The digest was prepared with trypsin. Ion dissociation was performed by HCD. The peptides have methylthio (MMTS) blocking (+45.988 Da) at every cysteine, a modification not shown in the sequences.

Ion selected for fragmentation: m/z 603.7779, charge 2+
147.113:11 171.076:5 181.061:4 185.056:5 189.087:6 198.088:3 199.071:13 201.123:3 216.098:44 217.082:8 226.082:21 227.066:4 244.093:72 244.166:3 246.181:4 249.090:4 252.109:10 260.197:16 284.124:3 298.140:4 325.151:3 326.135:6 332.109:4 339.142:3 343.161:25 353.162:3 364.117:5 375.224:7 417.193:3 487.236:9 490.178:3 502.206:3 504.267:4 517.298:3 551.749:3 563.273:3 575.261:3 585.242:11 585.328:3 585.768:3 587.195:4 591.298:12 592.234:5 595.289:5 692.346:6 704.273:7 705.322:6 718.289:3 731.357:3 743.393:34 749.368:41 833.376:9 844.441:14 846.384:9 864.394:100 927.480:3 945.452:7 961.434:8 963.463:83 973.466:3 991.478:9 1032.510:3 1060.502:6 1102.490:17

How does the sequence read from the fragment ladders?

The neutral mass of the precursor (m/z 603.7779, 2+) is 1205.541 Da.

For the y series, read from the C-terminus and start from water plus a proton (19.018):
y1 147.113: +128.095 = K
y2 260.197: +113.084 = L/I
y3 375.224: +115.027 = D
y4 504.267: +129.043 = E
y5 591.298: +87.031 = S
y6 692.346: +101.048 = T
y7 749.368: +57.022 = G
y8 864.394: +115.026 = perhaps D
y9 963.463: +99.069 = V
What remains between the final y ion and the whole peptide (MH+)? 243.09 = a gap that may be D + Q, or E + N, or G + W (this step gives no order)

The b-ion series, read from the N-terminus, with a start of 1.007 (one proton):
b2 244.093: +243.086 = a gap that may be D + Q, or E + N, or G + W (this step gives no order)
b3 343.161: +99.068 = V

These singly charged ions give only part of the sequence: <gap 243.086>V<gap 115.026>GTSEDLK. Any L could be I.

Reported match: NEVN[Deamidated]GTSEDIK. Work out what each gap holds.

The gap of 243.086 is NE, calculated 243.086.
The gap of 115.026 is N[Deamidated], calculated 115.027.
Its calculated mass is 1205.541 Da, and the precursor gives 1205.541.

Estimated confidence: high, 99%
Assigned peaks: 864.394 [y8], 963.463 [y9], 244.093 [b2], 216.098 [a2], 749.368 [y7], 343.161 [b3], 226.082 [b2-H2O], 260.197 [y2], 199.071 [internal SE-H2O], 591.298 [y5], 147.113 [y1], 487.236 [y4-NH3], 846.384 [y8-H2O], 217.082 [internal SE], 375.224 [y3], 945.452 [y9-H2O], 326.135 [b3-NH3], 692.346 [y6], 189.087 [internal TS], 171.076 [internal TS-H2O], 504.267 [y4], 332.109 [internal SED], 227.066 [b2-NH3], 731.357 [y7-H2O], 325.151 [b3-H2O]